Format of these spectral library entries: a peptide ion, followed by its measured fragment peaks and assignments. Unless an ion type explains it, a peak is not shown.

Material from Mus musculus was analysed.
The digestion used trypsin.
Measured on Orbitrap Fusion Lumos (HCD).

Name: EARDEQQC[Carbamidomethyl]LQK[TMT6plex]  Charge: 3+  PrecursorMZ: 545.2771
	133.043 : 145 imm(C(cam))
	170.093 : 37 b3-H2O++
	230.170 : 227 whole tag
	244.157 : 52 y2-NH3++
	257.124 : 36 QQ internal
	292.127 : 41 b5-H2O++
	356.156 : 69 b6-H2O++
	365.160 : 44 b6++
	376.276 : 725 y1
	420.677 : 31 b7-NH3++
	429.191 : 41 b7++
	454.204 : 128 b4-H2O
	455.189 : 38 b4-NH3
	472.215 : 106 b4
	486.324 : 91 y2-H2O
	487.308 : 357 y2-NH3
	500.200 : 32 b8-H2O++
	504.334 : 999 y2
	573.264 : 82 a5
	583.247 : 220 b5-H2O
	600.393 : 40 y3-NH3
	601.258 : 188 b5
	617.418 : 445 y3
	701.322 : 107 a6
	711.307 : 160 b6-H2O
	729.317 : 452 b6
	777.449 : 261 y4
	829.379 : 204 a7
	839.358 : 72 b7-H2O
	857.375 : 312 b7
	989.409 : 128 a8
	1000.374 : 50 b8-NH3
	1017.404 : 140 b8
Est. probability: 0.99

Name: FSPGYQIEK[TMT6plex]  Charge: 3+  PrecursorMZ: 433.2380
	120.081 : 999 imm(F)
	136.076 : 262 imm(Y)
	207.113 : 118 a2
	217.097 : 53 b2-H2O
	230.170 : 547 whole tag
	235.108 : 62 b2
	242.114 : 47 SPG internal
	244.158 : 22 y2-H2O++
	318.145 : 161 PGY internal
	359.250 : 17 y1-NH3
	361.187 : 24 a4
	376.276 : 897 y1
	389.182 : 48 b4
	405.177 : 19 SPGY internal
	446.204 : 105 PGYQ internal
	487.308 : 164 y2-H2O
	505.318 : 539 y2
	534.233 : 18 b5-H2O
	552.245 : 19 b5
	618.402 : 177 y3
	729.435 : 49 y4-NH3
	746.461 : 24 y4
	966.544 : 19 y6
Est. probability: 0.99

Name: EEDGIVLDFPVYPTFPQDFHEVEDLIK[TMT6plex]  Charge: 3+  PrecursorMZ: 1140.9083
	120.081 : 343 imm(F)
	136.075 : 116 imm(Y)
	143.118 : 140 GI-CO internal
	169.133 : 504 PV-CO internal
	171.113 : 141 GI internal
	181.097 : 288 PT-H2O internal
	185.165 : 133 IV-CO internal
	197.128 : 647 PV internal
	199.108 : 136 PT internal
	213.160 : 155 IV internal
	226.118 : 134 PQ internal
	229.118 : 143 LD internal
	230.170 : 311 whole tag
	235.107 : 127 DF-CO internal
	241.082 : 536 b2-H2O
	245.128 : 149 FP internal
	259.092 : 173 b2
	263.103 : 169 DF internal
	284.087 : 105 EDG-H2O internal
	285.135 : 106 FH internal
	286.140 : 403 DGI internal
	302.098 : 183 EDG internal
	328.187 : 245 VLD internal
	341.145 : 451 PQD internal
	344.160 : 120 YPT-H2O internal
	344.197 : 146 FPV internal
	356.109 : 503 b3-H2O
	360.155 : 218 DFP internal
	360.192 : 435 PVY internal
	362.171 : 144 YPT internal
	374.119 : 121 b3
	376.187 : 103 LDF internal
	376.276 : 851 y1
	385.208 : 172 DGIV internal
	413.130 : 673 b4-H2O
	415.182 : 204 EDGI internal
	431.141 : 329 b4
	488.214 : 197 FPQD internal
	489.360 : 362 y2
	516.230 : 594 a5
	526.214 : 366 b5-H2O
	544.225 : 264 b5
	558.291 : 118 PVYPT internal
	602.444 : 950 y3
	615.298 : 108 a6
	625.276 : 275 b6-H2O
	643.293 : 136 b6
	686.315 : 147 PTFPQD internal
	717.471 : 433 y4
	754.315 : 374 PQDFHE internal
	846.513 : 659 y5
	849.948 : 608 y12++
	850.450 : 999 y12++ isotope
	853.385 : 197 b8-H2O
	923.483 : 181 y13++
	923.984 : 313 y13++ isotope
	945.581 : 777 y6
	1022.534 : 244 y15++
	1056.612 : 117 y7-H2O
	1074.624 : 667 y7
	1211.682 : 626 y8
	1358.750 : 460 y9
	1359.752 : 463 y9 isotope
	1473.773 : 176 y10
	1474.779 : 218 y10 isotope
	1698.888 : 585 y12
	1699.891 : 933 y12 isotope
Est. probability: 0.99

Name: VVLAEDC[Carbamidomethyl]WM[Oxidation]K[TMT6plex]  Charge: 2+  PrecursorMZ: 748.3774
	133.043 : 57 imm(C(cam))
	159.092 : 67 imm(W)
	171.149 : 804 a2
	199.144 : 999 b2
	230.170 : 472 whole tag
	284.197 : 55 VLA internal
	312.228 : 293 b3
	314.171 : 87 LAE internal
	316.114 : 90 AED internal
	355.271 : 29 a4
	376.276 : 741 y1
	383.265 : 51 b4
	387.097 : 69 EDC[Carbamidomethyl]-H2O internal
	405.107 : 41 EDC[Carbamidomethyl] internal
	413.239 : 38 VLAE internal
	429.198 : 72 LAED internal
	459.313 : 712 y2-CH4SO
	505.299 : 28 y2-H2O
	523.311 : 465 y2
	645.392 : 576 y3-CH4SO
	709.390 : 312 y3
	805.422 : 563 y4-CH4SO
	869.420 : 168 y4
	920.448 : 670 y5-CH4SO
	984.446 : 187 y5
	1049.490 : 556 y6-CH4SO
	1095.480 : 39 y6-H2O
	1113.489 : 88 y6
	1120.528 : 593 y7-CH4SO
	1184.527 : 145 y7
	1233.610 : 314 y8-CH4SO
	1297.609 : 53 y8
Est. probability: 0.99

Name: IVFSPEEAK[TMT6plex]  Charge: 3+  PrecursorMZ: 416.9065
	120.081 : 254 imm(F)
	157.097 : 45 SP-CO internal
	167.081 : 35 SP-H2O internal
	185.092 : 60 SP internal
	185.165 : 449 a2
	199.108 : 142 PE-CO internal
	207.113 : 63 FS-CO internal
	213.160 : 336 b2
	217.098 : 12 FS-H2O internal
	219.149 : 47 VF-CO internal
	224.160 : 19 y2++
	227.103 : 272 PE internal
	230.170 : 292 whole tag
	235.108 : 134 FS internal
	241.082 : 21 EE-H2O internal
	247.144 : 48 VF internal
	259.093 : 24 EE internal
	296.124 : 32 SPE-H2O internal
	314.135 : 53 SPE internal
	314.149 : 25 FSP-H2O internal
	316.166 : 29 VFS-H2O internal
	332.161 : 14 FSP internal
	334.176 : 37 VFS internal
	338.135 : 19 PEE-H2O internal
	342.218 : 21 b3-H2O
	356.145 : 76 PEE internal
	359.248 : 13 y1-NH3
	360.228 : 118 b3
	376.276 : 999 y1
	401.731 : 19 y5++
	419.266 : 17 a4
	429.250 : 38 b4-H2O
	447.261 : 83 b4
	447.313 : 698 y2
	461.203 : 18 FSPE internal
	558.345 : 160 y3-H2O
	576.355 : 370 y3
	687.387 : 122 y4-H2O
	705.397 : 159 y4
	802.450 : 47 y5
Est. probability: 0.99